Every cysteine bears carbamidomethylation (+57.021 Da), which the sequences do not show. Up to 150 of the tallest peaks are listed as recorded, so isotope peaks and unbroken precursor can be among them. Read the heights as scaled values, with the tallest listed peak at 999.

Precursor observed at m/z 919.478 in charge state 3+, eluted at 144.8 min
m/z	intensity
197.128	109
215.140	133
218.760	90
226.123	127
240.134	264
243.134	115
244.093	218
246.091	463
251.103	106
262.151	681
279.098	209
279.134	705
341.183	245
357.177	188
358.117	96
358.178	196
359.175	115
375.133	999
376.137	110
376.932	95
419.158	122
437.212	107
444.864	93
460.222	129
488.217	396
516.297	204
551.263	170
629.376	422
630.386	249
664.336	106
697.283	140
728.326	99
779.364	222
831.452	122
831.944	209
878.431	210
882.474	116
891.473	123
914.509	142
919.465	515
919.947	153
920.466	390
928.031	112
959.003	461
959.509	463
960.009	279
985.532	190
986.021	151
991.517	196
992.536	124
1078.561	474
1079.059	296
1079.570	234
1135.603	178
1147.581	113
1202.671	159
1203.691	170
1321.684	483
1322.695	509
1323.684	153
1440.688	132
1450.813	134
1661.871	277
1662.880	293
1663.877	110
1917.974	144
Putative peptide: MNEIIPAAPGTPDKPYFGIDIPLMR
Estimated probability: 0.90
Other possibilities: nothing close
Modifications: none | Molecular formula: C126H198N30O35S2 | Theoretical neutral mass: 2755.4077 Da | Bonds covered: 10 of 24 | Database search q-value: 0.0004 | Source protein: Thioesterase domain-containing protein (Rmet_0167, Q1LS23) | Residues: 1-25 | Species: Cupriavidus metallidurans | Measured neutral mass: 2755.412 Da
Ions assigned:
240.134: PAA internal
246.091: b_2
341.183: PDK internal
357.177: NEI internal
375.133: b_3
376.137: b_3 M+1
460.222: a_4
488.217: b_4
516.297: y_4
629.376: y_5
831.452: y_14^2
914.509: y_8
959.003: y_17^2
959.509: y_17^2 M+1
960.009: y_17^2 M+2
986.021: y_18-NH3^2
1078.561: y_20^2
1079.059: y_20^2 M+1
1079.570: y_20^2 M+2
1321.684: y_11
1322.695: y_11 M+1
1661.871: y_14
1662.880: y_14 M+1
1663.877: y_14 M+2

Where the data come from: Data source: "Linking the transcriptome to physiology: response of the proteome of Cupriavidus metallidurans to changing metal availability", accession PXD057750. Sampled organism(s): Cupriavidus metallidurans CH34. Conditions of this sample: medium: Tris-buffered mineral salt medium with sodium gluconate. The peptides come from proteins digested with trypsin. Mass spectrometer: Orbitrap Exploris 480. Fragmentation method: HCD.